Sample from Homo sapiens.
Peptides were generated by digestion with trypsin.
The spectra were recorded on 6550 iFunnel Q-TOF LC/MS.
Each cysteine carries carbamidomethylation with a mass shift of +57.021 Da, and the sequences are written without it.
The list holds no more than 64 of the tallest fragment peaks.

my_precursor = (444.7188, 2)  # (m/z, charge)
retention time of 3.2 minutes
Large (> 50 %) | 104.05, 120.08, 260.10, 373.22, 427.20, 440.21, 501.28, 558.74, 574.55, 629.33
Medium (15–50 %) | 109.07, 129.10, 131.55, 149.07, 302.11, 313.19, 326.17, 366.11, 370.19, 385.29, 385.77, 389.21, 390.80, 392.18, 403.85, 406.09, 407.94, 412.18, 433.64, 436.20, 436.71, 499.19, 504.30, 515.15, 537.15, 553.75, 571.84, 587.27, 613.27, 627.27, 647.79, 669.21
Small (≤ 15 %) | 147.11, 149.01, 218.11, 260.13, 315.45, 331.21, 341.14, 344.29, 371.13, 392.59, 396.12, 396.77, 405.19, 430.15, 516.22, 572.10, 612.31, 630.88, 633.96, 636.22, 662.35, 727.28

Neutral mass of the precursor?
887.423 Da = 2 × (m/z − 1.00728).

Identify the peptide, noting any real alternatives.
MQQQPTR - 98%

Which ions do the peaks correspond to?
* 373.22 = y(3)
* 501.28 = y(4)
* 629.33 = y(5)
* 260.10 = b(2)
* 516.22 = b(4)
* 613.27 = b(5)
* 612.31 = y(5)-NH3
* 370.19 = y(6)-H2O++
* 499.19 = b(4)-NH3
* 436.20 = p-NH3++
* 104.05 = immonium M